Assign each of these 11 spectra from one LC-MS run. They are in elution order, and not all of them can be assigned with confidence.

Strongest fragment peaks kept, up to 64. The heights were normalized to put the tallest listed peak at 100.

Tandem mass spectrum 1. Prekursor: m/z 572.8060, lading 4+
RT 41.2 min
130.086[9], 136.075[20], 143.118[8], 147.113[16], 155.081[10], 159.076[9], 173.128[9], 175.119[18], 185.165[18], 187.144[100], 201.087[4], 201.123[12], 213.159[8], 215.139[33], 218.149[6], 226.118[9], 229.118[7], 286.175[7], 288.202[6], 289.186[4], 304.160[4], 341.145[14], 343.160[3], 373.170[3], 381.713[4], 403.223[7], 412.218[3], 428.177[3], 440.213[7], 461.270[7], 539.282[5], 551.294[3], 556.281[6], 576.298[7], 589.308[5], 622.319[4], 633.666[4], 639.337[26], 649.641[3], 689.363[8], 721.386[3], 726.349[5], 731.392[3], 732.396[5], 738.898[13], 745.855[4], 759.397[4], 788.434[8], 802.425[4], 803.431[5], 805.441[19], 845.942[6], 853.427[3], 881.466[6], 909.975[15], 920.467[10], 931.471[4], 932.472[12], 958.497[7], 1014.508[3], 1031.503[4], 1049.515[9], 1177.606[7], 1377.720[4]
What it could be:
#1 LIDQQSNKLAKEEMLQMIR	probable, 90%
Calculated mass: 2287.2028 Da
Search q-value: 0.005
Neutral mass: 2287.195 Da
Residues whose order the peaks leave open: L1-Q4, N7-A10, E13-M17
Fragment annotation: 175.119 = y1+, 288.202 = y2+, 589.308 = y9++, 802.425 = y13++, 845.942 = y14++, 909.975 = y15++, 920.467 = y7+, 1031.503 = y8-H2O+, 1049.515 = y8+, 1177.606 = y9+

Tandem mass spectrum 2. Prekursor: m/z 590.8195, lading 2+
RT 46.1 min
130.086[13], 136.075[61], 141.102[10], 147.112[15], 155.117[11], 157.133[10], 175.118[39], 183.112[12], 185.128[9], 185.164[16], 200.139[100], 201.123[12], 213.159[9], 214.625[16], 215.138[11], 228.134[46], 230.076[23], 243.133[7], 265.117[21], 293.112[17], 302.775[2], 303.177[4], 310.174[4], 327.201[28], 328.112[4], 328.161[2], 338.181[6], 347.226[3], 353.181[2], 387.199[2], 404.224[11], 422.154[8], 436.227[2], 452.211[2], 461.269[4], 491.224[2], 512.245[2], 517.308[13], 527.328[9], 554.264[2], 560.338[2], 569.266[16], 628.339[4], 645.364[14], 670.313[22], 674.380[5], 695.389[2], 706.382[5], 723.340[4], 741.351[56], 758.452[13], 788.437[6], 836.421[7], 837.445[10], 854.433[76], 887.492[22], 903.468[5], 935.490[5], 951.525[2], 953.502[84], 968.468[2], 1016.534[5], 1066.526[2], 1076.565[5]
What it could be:
#1 NIVLATGSYSR	confident, 98%
Calculated mass: 1179.6248 Da
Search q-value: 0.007
Neutral mass: 1179.624 Da
Residues whose order the peaks leave open: N1-I2, S8-S10
Fragment annotation: 136.075 = Imm-Y, 157.133 = internal LA-CO, 175.118 = y1+, 185.128 = internal LA, 185.164 = internal IV-CO, 200.139 = a2+, 213.159 = internal IV, 228.134 = b2+, 310.174 = b3-NH3+, 327.201 = b3+, 512.245 = y4+, 569.266 = y5+, 670.313 = y6+, 723.340 = y7-H2O+, 741.351 = y7+, 836.421 = y8-H2O+, 854.433 = y8+, 935.490 = y9-H2O+, 953.502 = y9+

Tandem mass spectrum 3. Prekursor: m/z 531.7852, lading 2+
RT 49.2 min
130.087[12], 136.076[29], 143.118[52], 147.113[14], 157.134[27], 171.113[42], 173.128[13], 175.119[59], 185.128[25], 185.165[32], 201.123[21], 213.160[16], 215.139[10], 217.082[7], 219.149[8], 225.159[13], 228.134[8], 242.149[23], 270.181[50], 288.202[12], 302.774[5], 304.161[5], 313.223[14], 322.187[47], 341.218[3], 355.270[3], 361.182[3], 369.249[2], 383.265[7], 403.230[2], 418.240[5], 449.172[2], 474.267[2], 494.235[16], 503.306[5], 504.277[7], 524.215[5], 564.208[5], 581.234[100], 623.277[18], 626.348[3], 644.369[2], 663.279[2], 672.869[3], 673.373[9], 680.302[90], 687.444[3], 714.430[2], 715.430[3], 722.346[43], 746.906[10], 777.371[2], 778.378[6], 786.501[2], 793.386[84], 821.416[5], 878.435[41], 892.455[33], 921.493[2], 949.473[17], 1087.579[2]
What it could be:
#1 LAGVVEGDFR	confident, 99%
Calculated mass: 1061.5506 Da
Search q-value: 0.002
Neutral mass: 1061.556 Da
Residues whose order the peaks leave open: none
Fragment annotation: 157.134 = a2+, 175.119 = y1+, 185.128 = b2+, 228.134 = internal AGV, 242.149 = b3+, 313.223 = a4+, 322.187 = y2+, 341.218 = b4+, 494.235 = y4+, 623.277 = y5+, 626.348 = b7+, 722.346 = y6+, 821.416 = y7+, 878.435 = y8+, 949.473 = y9+

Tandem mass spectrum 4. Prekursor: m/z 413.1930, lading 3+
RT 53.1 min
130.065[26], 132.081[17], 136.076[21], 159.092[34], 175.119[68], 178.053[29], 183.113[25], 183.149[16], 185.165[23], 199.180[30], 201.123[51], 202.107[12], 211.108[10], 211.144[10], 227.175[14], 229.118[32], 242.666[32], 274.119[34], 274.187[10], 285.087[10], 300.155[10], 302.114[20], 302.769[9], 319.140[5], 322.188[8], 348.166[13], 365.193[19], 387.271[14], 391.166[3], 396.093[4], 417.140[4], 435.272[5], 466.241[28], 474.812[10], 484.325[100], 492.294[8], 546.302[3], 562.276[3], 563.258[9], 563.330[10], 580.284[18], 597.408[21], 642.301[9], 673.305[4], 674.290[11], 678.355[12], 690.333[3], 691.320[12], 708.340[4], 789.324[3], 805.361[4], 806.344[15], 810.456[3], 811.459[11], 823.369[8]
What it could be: unidentified
Neutral mass: 1236.557 Da

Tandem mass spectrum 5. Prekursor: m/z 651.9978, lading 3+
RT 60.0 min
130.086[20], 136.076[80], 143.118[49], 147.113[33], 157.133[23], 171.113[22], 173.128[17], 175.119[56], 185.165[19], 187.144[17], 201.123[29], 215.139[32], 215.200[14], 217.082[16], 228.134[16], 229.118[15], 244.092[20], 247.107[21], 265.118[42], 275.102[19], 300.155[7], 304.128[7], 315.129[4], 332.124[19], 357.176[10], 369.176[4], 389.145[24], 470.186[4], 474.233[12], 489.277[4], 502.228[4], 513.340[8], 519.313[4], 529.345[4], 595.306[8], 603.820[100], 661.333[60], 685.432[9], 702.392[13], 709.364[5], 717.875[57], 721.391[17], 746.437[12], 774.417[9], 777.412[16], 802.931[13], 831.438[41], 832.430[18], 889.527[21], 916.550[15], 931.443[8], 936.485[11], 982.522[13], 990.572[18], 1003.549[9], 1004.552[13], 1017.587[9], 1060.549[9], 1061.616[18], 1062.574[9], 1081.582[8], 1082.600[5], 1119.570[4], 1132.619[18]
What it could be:
#1 EYGGLLDNRSFGGVQVSR	confident, 99%
Calculated mass: 1952.9704 Da
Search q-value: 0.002
Neutral mass: 1952.972 Da
Residues whose order the peaks leave open: E1-Y2, N8-R9, S10-F11, G12-V14, Q15-S17
Fragment annotation: 136.076 = Imm-Y, 143.118 = internal GL-CO, 171.113 = internal GL, 175.119 = y1+, 201.123 = internal LD-CO, 228.134 = internal VQ, 229.118 = internal LD, 265.118 = a2+, 275.102 = b2-H2O+, 332.124 = b3-H2O+, 389.145 = b4-H2O+, 489.277 = y4+, 502.228 = b5-H2O+, 595.306 = y11-NH3++, 603.820 = y11++, 661.333 = y12++, 702.392 = y7+, 709.364 = y13-NH3++, 717.875 = y13++, 774.417 = y14++, 802.931 = y15++, 831.438 = y16++, 832.430 = y8-NH3+, 936.485 = y9+

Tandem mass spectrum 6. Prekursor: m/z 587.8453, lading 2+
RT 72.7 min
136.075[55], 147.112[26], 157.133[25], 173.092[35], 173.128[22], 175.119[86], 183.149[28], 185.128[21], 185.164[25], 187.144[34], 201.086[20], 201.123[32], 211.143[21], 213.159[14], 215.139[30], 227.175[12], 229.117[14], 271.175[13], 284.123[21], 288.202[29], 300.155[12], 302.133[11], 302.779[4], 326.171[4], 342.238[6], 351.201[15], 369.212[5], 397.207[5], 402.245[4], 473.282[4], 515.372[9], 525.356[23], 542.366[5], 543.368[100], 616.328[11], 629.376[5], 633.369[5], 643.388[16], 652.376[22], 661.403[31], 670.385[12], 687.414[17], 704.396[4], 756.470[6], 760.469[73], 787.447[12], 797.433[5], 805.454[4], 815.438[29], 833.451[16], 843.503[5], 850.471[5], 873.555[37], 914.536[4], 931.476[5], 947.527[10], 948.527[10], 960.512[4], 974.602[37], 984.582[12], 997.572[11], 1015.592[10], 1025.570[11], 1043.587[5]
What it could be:
#1 EATIVRYPLI	confident, 99%
Calculated mass: 1173.6758 Da
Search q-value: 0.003
Neutral mass: 1173.676 Da
Residues whose order the peaks leave open: E1-A2, P8-L9
Fragment annotation: 136.075 = Imm-Y, 173.092 = a2+, 201.086 = b2+, 227.175 = y2-H2O+, 284.123 = b3-H2O+, 302.133 = b3+, 342.238 = y3+, 397.207 = b4-H2O+, 652.376 = b6-H2O+, 661.403 = y5+, 670.385 = b6+, 760.469 = y6+, 805.454 = a7+, 815.438 = b7-H2O+, 833.451 = b7+, 873.555 = y7+, 974.602 = y8+, 1015.592 = a9+, 1025.570 = b9-H2O+, 1043.587 = b9+

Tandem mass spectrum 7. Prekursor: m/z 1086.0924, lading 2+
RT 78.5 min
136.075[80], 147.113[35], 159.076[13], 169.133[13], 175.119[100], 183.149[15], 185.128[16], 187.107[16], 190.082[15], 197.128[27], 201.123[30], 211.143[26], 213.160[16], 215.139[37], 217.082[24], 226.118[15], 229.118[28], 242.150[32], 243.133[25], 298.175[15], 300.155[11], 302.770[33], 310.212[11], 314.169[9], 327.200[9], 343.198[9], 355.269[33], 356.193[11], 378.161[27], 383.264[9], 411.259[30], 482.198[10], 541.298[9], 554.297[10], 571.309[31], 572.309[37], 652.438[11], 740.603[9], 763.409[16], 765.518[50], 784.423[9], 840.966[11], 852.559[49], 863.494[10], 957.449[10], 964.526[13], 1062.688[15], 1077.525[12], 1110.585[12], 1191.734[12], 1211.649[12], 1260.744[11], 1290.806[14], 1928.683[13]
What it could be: unidentified
Neutral mass: 2170.170 Da

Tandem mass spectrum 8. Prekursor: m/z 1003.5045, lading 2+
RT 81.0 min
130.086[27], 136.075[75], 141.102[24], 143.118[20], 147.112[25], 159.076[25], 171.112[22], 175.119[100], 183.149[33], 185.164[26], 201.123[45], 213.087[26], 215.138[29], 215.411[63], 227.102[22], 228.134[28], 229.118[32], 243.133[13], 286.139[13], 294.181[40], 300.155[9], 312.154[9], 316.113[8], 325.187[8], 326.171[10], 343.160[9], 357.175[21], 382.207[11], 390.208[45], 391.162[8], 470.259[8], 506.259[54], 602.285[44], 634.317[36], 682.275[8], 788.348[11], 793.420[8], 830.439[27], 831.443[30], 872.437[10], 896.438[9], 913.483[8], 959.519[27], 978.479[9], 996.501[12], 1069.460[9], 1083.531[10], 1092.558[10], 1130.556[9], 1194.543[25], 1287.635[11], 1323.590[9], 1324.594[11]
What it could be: none found
Neutral mass: 2004.994 Da

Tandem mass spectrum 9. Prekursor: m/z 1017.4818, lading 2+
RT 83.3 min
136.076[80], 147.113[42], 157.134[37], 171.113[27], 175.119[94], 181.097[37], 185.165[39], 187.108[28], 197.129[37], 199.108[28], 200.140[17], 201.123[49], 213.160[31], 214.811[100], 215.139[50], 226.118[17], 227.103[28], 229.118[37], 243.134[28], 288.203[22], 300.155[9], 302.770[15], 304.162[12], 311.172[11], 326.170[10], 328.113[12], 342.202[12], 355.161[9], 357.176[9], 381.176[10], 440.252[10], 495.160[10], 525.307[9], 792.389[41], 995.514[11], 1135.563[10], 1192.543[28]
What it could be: no peptide assigned
Neutral mass: 2032.949 Da

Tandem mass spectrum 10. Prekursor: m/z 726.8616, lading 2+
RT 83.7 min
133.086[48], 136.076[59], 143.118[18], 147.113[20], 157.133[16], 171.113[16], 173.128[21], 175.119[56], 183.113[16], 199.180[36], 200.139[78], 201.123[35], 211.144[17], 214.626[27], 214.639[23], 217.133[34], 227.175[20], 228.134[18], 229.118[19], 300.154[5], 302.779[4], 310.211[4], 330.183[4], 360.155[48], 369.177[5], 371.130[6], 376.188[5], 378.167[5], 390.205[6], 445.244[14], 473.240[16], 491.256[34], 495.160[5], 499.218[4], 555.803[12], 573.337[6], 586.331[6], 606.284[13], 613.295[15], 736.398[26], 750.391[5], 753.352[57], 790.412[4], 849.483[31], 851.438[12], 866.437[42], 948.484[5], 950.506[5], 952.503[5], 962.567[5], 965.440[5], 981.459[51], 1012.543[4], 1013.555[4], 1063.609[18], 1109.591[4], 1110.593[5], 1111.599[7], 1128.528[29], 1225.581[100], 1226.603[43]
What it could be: no reliable match
Neutral mass: 1451.709 Da

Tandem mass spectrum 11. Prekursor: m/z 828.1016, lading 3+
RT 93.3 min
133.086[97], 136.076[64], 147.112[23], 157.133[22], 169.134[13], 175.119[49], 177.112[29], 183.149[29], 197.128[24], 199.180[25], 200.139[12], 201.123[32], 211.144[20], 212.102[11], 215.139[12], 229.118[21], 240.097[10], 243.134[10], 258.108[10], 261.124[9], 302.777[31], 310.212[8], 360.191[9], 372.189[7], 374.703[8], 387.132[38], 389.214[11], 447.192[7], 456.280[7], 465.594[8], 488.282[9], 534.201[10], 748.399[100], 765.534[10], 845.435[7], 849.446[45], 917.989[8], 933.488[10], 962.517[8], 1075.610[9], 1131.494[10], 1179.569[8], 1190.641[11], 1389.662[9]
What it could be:
#1 EQM(+15.99)FETGIKVIDLLTPYVQGGK	probable, 90%
Calculated mass: 2481.2825 Da
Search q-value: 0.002
Neutral mass: 2481.283 Da
Residues whose order the peaks leave open: E1-Q2, M3-V10, P16-Y17, Q19-G21
Fragment annotation: 136.076 = Imm-Y, 147.112 = y1+, 197.128 = internal LT-H2O, 201.123 = internal ID-CO, 215.139 = internal LT, 229.118 = internal ID, 240.097 = b2-H2O+, 258.108 = b2+, 261.124 = internal PY, 360.191 = internal PYV, 372.189 = y4-NH3+, 374.703 = y7++, 387.132 = b3-H2O+, 389.214 = y4+, 456.280 = internal KVID, 488.282 = y5+, 534.201 = b4-H2O+, 748.399 = y7+, 849.446 = y8+, 1075.610 = y10+, 1179.569 = b10+, 1190.641 = y11+, 1389.662 = b12-H2O+

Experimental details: Recorded for this sample: organism: Homo sapiens (ancient); material: dental calculus; extract: demineralized, SP3 protein extraction. The peptides come from proteins digested with trypsin. Acquired on Q Exactive.